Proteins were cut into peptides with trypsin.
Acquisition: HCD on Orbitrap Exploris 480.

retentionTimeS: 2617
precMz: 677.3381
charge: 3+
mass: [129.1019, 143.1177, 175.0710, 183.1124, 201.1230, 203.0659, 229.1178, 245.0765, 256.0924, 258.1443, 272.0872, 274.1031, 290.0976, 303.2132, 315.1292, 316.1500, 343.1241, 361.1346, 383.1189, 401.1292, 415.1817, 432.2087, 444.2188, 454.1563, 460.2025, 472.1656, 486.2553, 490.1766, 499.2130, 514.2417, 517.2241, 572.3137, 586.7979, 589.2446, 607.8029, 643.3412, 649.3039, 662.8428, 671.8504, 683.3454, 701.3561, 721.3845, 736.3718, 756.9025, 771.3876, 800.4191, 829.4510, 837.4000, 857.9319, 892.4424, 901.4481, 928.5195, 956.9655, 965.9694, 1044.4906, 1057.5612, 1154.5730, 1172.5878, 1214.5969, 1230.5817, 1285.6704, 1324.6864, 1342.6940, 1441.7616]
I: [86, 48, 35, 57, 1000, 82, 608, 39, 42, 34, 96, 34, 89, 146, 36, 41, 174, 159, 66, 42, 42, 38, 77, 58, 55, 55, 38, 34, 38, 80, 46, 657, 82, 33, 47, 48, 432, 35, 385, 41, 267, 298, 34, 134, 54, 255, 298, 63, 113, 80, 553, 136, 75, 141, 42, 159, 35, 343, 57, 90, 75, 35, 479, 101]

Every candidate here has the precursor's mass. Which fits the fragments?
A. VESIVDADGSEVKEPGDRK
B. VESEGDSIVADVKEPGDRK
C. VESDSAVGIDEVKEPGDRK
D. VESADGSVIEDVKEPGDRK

C, peptide VESDSAVGIDEVKEPGDRK. Matches among the b and y ions: 12 for A, 10 for B, 22 for C and 14 for D.

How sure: 99%
Peak assignments: 129.1019 [y1-H2O], 175.0710 [SD-CO internal], 201.1230 [a2], 203.0659 [SD internal], 229.1178 [b2], 245.0765 [DE internal], 256.0924 [DSA-H2O internal], 258.1443 [KE internal], 272.0872 [SDS-H2O internal], 274.1031 [DSA internal], 290.0976 [SDS internal], 303.2132 [y2], 316.1500 [b3], 361.1346 [SDSA internal], 415.1817 [GIDE internal], 486.2553 [EVKE internal], 572.3137 [y5], 586.7979 [y10 2+], 589.2446 [b6], 643.3412 [y11 2+], 662.8428 [y12-H2O 2+], 671.8504 [y12 2+], 683.3454 [y6-H2O], 701.3561 [y6], 721.3845 [y13 2+], 756.9025 [y14 2+], 800.4191 [y15 2+], 829.4510 [y7], 857.9319 [y16 2+], 892.4424 [y17-H2O 2+], 901.4481 [y17 2+], 928.5195 [y8], 956.9655 [y18-H2O 2+], 965.9694 [y18 2+], 1057.5612 [y9], 1154.5730 [y10-H2O], 1172.5878 [y10], 1285.6704 [y11], 1324.6864 [y12-H2O], 1342.6940 [y12], 1441.7616 [y13]